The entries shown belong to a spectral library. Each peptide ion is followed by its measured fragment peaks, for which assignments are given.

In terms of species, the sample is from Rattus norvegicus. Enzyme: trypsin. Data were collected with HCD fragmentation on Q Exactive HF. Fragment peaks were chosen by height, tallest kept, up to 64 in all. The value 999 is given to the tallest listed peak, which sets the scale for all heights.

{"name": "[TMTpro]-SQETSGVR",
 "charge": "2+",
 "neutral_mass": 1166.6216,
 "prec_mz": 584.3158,
 "peakList": [[136.076, 26], [141.066, 26], [157.108, 61, "y1-H2O+"], [158.093, 313, "y1-NH3+"], [159.076, 34], [175.119, 999, "y1+"], [175.123, 39], [186.087, 80], [187.071, 67], [195.077, 41], [197.129, 57], [212.103, 74], [225.124, 33], [229.130, 104], [230.170, 82], [233.180, 32], [238.082, 49], [246.156, 29], [255.109, 162], [255.145, 90], [269.124, 31], [271.176, 33], [272.135, 180], [272.172, 769], [294.145, 38], [296.160, 49], [297.119, 142], [304.021, 142], [304.033, 82], [305.214, 54, "tag ion"], [311.171, 83], [321.209, 62], [326.146, 169], [339.166, 76], [343.172, 68], [365.182, 104], [382.208, 56], [392.246, 33, "b1+"], [410.204, 39], [484.251, 31], [505.273, 145], [519.289, 73, "y5+"], [520.306, 44, "b2+"], [550.262, 26], [566.305, 57], [567.287, 122], [620.300, 65], [649.349, 38, "b3+"], [664.311, 35], [697.080, 26], [735.325, 28], [894.450, 31, "b6+"], [989.466, 40], [990.416, 34], [993.486, 35], [995.485, 30], [1006.493, 70], [1007.492, 153], [1008.439, 47], [1010.501, 121], [1011.451, 38], [1011.507, 125], [1012.509, 146], [1013.458, 41]]}
ID confidence: strong, 95%

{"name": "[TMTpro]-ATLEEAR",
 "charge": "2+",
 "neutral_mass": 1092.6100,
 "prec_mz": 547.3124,
 "peakList": [[136.076, 337], [155.081, 75], [157.108, 38, "y1-H2O+"], [158.092, 326, "y1-NH3+"], [175.119, 999, "y1+"], [183.149, 58], [187.144, 55], [206.092, 47], [210.492, 97], [215.139, 57], [227.102, 122], [229.129, 102, "y2-NH3+"], [230.170, 159], [233.180, 55], [237.123, 66], [246.156, 525, "y2+"], [255.097, 94], [259.092, 40], [286.122, 40], [298.139, 156], [304.030, 55], [305.214, 215, "tag ion"], [318.123, 69], [321.155, 65], [323.225, 41], [326.134, 179], [338.182, 49], [340.161, 38], [375.198, 139, "y3+"], [376.251, 104, "b1+"], [388.287, 56], [392.246, 151], [420.241, 61], [433.272, 52], [434.257, 107], [451.319, 103], [476.191, 42], [477.299, 126, "b2+"], [501.248, 42], [516.309, 41], [533.324, 70], [544.256, 77], [555.310, 48], [561.281, 71], [590.383, 105, "b3+"], [656.357, 54], [659.406, 46], [686.330, 53], [703.358, 65], [719.426, 141, "b4+"], [915.451, 49], [919.460, 42], [920.474, 52], [922.440, 46], [932.481, 112], [933.440, 76], [933.478, 126], [934.447, 149], [936.486, 122], [937.454, 64], [937.491, 128], [938.456, 92], [938.495, 154], [939.464, 129]]}
ID confidence: very strong, 99%

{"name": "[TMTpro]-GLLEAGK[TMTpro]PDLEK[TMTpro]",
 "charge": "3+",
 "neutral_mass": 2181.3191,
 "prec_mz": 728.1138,
 "peakList": [[120.081, 344], [136.076, 275], [158.092, 98], [159.092, 131], [169.134, 107], [175.119, 472], [179.170, 61], [201.123, 62], [212.103, 67], [213.087, 69], [216.134, 62], [226.118, 81], [230.170, 579], [232.177, 71], [233.180, 200], [276.167, 130], [304.029, 161], [305.214, 668, "tag ion"], [323.225, 317], [350.190, 108], [350.693, 114], [362.236, 194, "b1+"], [376.252, 172], [379.193, 63], [388.288, 356], [392.246, 71], [403.160, 75], [406.262, 113], [418.298, 142], [419.204, 64], [434.257, 67], [436.230, 999], [447.325, 59, "a2+"], [451.320, 710, "y1+"], [475.320, 209, "b2+"], [476.246, 168], [489.336, 104], [534.321, 64], [538.352, 108], [551.257, 192], [562.316, 237], [562.351, 59, "y2-H2O+"], [580.362, 99, "y2+"], [588.404, 134, "b3+"], [605.358, 110], [654.378, 78], [674.414, 68], [690.375, 160], [693.447, 143, "y3+"], [702.410, 109, "internal GK[TMTpro]PD"], [717.446, 158, "b4+"], [778.949, 62], [788.484, 66, "b5+"], [791.389, 110], [791.448, 72, "y4-NH3+"], [803.459, 82], [862.533, 87], [902.487, 79], [902.522, 69], [905.526, 268, "y5+"], [1015.569, 60], [1294.626, 69], [1298.642, 74], [1299.648, 75]]}
ID confidence: very strong, 99%

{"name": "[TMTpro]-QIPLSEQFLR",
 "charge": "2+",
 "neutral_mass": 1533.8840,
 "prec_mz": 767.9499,
 "peakList": [[120.081, 357, "F immonium"], [136.076, 139], [158.093, 127, "y1-NH3+"], [159.092, 56], [175.119, 552, "y1+"], [183.149, 122, "internal IP-CO"], [211.144, 129, "internal IP"], [212.103, 48], [217.082, 97, "internal SE"], [230.170, 243], [233.165, 61], [233.180, 87], [240.098, 47, "internal EQ-H2O"], [258.109, 55, "internal EQ"], [271.176, 92, "y2-NH3+"], [280.166, 66, "internal PLS-H2O"], [288.203, 84, "y2+"], [298.176, 122, "internal PLS"], [304.028, 98], [305.214, 274, "tag ion"], [322.187, 64], [322.209, 64], [322.241, 76], [323.225, 135], [345.140, 111, "internal SEQ"], [388.288, 63], [405.278, 207, "a1+"], [409.208, 97], [418.245, 63, "y3-NH3+"], [418.299, 98], [427.219, 119, "internal PLSE"], [433.273, 999, "b1+"], [435.272, 79, "y3+"], [444.246, 102], [451.320, 274], [492.210, 54, "internal SEQF"], [518.362, 157, "a2+"], [546.306, 55, "y4-NH3+"], [546.357, 487, "b2+"], [555.278, 168, "internal PLSEQ"], [563.330, 305, "y4+"], [564.404, 59], [674.350, 56], [692.371, 46, "y5+"], [702.346, 104, "internal PLSEQF"], [756.494, 92, "b4+"], [779.406, 80, "y6+"], [806.416, 49], [815.431, 57], [843.526, 51, "b5+"], [892.490, 46, "y7+"], [972.513, 117, "y8-NH3+"], [989.542, 511, "y8+"], [1102.626, 118, "y9+"], [1356.731, 66], [1357.732, 70], [1359.743, 51], [1360.745, 73], [1361.745, 87], [1373.755, 178], [1374.755, 381], [1377.766, 251], [1378.770, 364], [1379.773, 435]]}
ID confidence: very strong, 99%